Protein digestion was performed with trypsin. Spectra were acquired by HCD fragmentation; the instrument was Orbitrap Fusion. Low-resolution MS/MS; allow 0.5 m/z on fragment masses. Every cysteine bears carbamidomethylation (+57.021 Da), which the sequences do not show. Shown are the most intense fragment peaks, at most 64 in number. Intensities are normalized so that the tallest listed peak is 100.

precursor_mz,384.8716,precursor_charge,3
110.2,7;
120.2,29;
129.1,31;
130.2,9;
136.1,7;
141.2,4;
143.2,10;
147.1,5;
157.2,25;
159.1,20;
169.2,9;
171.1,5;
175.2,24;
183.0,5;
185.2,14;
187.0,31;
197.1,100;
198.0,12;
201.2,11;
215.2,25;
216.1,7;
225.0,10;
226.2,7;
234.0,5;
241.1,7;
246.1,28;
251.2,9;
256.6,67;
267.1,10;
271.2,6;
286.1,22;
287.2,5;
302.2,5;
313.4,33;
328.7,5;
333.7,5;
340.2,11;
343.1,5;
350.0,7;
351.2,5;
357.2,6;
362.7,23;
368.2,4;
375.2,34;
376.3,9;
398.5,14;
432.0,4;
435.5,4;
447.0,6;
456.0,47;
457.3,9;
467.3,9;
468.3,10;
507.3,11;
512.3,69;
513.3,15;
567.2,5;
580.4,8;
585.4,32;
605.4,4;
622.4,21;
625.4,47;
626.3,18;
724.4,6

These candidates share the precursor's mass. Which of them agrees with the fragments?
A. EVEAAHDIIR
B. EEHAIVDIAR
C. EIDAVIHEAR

C. Matched b and y ions: 7 for A, 8 for B and 11 for C.

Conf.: 0.99
Matched peaks:
mz,ion
110.2,Imm-H
157.2,y1-H2O
175.2,y1
215.2,a2
246.1,y2
256.6,y4++
313.4,y5++
340.2,b3-H2O
357.2,y3-H2O
362.7,y6++
375.2,y3
376.3,y3 isotope
398.5,y7++
456.0,y8++
512.3,y4
513.3,y4 isotope
625.4,y5
626.3,y5 isotope
724.4,y6